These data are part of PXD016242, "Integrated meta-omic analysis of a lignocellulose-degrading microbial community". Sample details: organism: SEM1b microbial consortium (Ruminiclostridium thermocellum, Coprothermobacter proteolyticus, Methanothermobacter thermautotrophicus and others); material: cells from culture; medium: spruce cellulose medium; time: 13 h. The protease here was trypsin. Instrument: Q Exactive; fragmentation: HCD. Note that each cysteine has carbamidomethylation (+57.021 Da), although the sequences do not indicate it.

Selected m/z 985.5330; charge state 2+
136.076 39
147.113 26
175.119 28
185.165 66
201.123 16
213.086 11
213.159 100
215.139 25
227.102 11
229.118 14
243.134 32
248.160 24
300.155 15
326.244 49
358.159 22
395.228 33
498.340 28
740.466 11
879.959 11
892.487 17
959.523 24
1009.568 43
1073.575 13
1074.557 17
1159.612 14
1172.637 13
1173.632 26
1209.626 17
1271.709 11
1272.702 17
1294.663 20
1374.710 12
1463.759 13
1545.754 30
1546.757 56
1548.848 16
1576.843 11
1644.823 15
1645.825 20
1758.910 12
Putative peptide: IEDIEVVVNGSGAAGIAVTR [0.90]
Chemical formula: C84H144N24O30; Calculated monoisotopic mass: 1969.0480 Da; Precursor error: +1.7 ppm; Share of listed intensity explained: 17%; Backbone bonds with an ion: 7 of 19; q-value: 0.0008; Measured neutral mass: 1969.051 Da; Residues whose order the peaks leave open: I1-E2, I4-V6, G10-T19
Fragment annotation:
ion	m/z
y1	175.119
a2	215.139
b2	243.134
b3	358.159
y11	959.523
y12	1073.575
y13	1172.637
y14	1271.709